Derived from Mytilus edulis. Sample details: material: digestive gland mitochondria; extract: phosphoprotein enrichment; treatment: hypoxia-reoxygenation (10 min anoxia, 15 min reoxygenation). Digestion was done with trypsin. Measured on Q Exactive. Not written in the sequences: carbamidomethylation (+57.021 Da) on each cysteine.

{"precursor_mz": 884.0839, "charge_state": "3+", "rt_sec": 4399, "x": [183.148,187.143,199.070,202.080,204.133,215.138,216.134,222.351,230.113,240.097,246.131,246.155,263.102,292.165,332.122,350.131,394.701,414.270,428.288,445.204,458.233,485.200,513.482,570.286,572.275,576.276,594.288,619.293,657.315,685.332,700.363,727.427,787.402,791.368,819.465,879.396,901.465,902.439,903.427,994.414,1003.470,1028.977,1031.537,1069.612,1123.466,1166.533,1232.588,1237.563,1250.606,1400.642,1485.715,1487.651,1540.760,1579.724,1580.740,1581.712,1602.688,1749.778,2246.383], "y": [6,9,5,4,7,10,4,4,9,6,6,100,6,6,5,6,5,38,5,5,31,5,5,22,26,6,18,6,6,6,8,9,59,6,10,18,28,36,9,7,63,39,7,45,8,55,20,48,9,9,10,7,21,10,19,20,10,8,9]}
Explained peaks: y2+ +AR 246.16 | y4+ +PD 458.23 | y5+ +N 572.28 | y6+ +K 700.36 | y7+ +S 787.40 | y8+ +D 902.44 | y9+ +T 1003.47 | y10+ +Y 1166.53 | y11+ +A 1237.56 | y11++ 619.29 | y12+ +Y 1400.64 | y13+ +S 1487.65 | y14+ +D 1602.69 | y15+ +F 1749.78 | y18++ +PPI 1028.98 | b2+ +KY 292.17 | b5+ +TNS 594.29 | b7++ +PP 394.70 | b8+ +I 901.47 | b11+ +FDS 1250.61 | b5-H2O+ 576.28 | b9-NH3+ 1031.54 | b11-H2O+ 1232.59 | internal-NS 202.08 | internal-SK 216.13 | internal-FD 263.10 | internal-FDS-H2O 332.12 | internal-FDS 350.13 | internal-DSKN 445.20 | internal-SYAY 485.20 | internal-PPIFD 570.29
Best match: KYTNSPPIFDSYAYTDSKNPDAR [very strong, 99%]
Modifications: none
Molecular formula: C118H172N30O40
Backbone bonds with an ion: 16 of 22
Source protein: MMEL1 (MEDL_17309, A0A8S3R7I6)
Order not shown by the fragments: K1-Y2, T3-S5, P20-D21, A22-R23